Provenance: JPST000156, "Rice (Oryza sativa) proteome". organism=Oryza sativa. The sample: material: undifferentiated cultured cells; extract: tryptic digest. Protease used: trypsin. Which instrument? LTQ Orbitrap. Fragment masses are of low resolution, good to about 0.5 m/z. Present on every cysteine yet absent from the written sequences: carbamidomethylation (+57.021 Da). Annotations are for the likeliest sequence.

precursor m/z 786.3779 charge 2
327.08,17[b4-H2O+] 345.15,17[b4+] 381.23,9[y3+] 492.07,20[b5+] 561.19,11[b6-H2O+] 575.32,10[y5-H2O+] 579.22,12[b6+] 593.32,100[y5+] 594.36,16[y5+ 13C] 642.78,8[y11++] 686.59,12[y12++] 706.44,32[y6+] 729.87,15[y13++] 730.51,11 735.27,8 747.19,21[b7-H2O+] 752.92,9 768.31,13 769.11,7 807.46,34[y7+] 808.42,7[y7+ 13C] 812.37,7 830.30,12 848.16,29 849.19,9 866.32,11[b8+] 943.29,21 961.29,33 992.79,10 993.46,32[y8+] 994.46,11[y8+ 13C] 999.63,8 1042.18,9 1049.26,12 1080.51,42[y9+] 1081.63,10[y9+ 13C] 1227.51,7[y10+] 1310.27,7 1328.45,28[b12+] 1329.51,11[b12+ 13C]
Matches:
1. [Acetyl]-ASSGFSWTLPDHPK | 99%
Mods: acetylation on the N-terminus | Elemental formula: C72H102N18O22 | Monoisotopic mass: 1570.7416 Da | Error: -0.2 ppm | Matched intensity: 71% | Cleavages seen: 11 of 13 | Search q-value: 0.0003 | Measured neutral mass: 1570.741 Da | Order taken from the database: P10-D11, P13-K14